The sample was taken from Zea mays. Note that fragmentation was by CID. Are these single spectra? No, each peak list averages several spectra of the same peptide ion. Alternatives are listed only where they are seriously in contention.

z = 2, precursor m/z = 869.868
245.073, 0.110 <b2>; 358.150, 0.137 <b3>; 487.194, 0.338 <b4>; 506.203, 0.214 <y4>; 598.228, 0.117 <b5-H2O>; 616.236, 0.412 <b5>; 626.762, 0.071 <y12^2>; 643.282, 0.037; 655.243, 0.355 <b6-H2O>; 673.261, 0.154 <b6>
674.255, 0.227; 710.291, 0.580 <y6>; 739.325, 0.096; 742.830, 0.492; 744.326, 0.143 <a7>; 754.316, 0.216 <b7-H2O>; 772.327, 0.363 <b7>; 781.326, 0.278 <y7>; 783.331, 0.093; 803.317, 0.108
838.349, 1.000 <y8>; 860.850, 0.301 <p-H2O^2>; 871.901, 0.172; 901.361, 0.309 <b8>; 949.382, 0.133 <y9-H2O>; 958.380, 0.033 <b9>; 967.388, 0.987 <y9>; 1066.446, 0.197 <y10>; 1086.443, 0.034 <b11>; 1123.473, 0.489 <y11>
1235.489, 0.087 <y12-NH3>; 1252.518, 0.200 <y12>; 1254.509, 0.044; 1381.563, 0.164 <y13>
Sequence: EDIEEGVEGAGFDDEK (0.99)
Elemental formula: C72H107N17O33
Calculated monoisotopic mass: 1737.7217 Da
Bond coverage: 11 of 15
Residues whose order the peaks leave open: E1-D2, D13-K16